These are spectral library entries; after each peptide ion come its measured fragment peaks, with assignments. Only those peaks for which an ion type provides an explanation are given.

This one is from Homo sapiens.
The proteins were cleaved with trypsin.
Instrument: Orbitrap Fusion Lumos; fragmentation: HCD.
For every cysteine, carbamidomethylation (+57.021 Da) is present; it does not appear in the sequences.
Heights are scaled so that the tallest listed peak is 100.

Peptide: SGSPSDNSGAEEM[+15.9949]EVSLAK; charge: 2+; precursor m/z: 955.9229
129.102,28 "y1-H2O"
130.086,22 "y1-NH3"
145.061,15 "b2"
147.113,42 "y1"
200.139,10 "y2-H2O"
201.124,11 "y2-NH3"
218.150,65 "y2"
232.094,17 "b3"
282.109,28 "internal-PSD-H2O"
300.120,53 "internal-PSD"
331.235,20 "y3"
387.154,10 "internal-SPSD"
388.118,25 "internal-EEM[+15.9949]-H2O"
406.128,21 "internal-EEM[+15.9949]"
414.165,24 "internal-PSDN"
418.267,100 "y4"
501.194,22 "internal-PSDNS"
513.196,11 "b6-H2O"
517.336,35 "y5"
646.380,19 "y6"
729.418,14 "y7-CH4SO"
732.269,11 "b8"
793.417,16 "y7"
922.462,18 "y8"
987.498,23 "y9-CH4SO"
1051.490,10 "y9"
1058.543,15 "y10-CH4SO"
1115.558,39 "y11-CH4SO"
1122.549,10 "y10"
1179.552,21 "y11"
1316.629,12 "y13-CH4SO"
Probability correct: 99%

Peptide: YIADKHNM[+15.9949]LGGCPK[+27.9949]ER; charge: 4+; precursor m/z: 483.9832
133.043,18 "Imm-C(cam)"
136.076,55 "Imm-Y"
157.134,4 "internal-IA-CO"
175.119,21 "y1"
185.129,4 "internal-IA"
226.155,5 "internal-PK[+27.9949]-CO"
249.160,67 "a2"
254.150,8 "internal-PK[+27.9949]"
277.155,14 "b2"
279.156,39 "y4^2+"
286.149,5 "y2-H2O"
287.136,3 "y2-NH3"
304.162,28 "y2"
421.714,3 "b7^2+"
443.227,4 "y3-NH3"
460.252,32 "y3"
495.236,3 "internal-DKHN"
539.293,3 "y4-H2O"
557.305,100 "y4"
774.357,3 "y6"
831.381,5 "y7"
Probability correct: 90%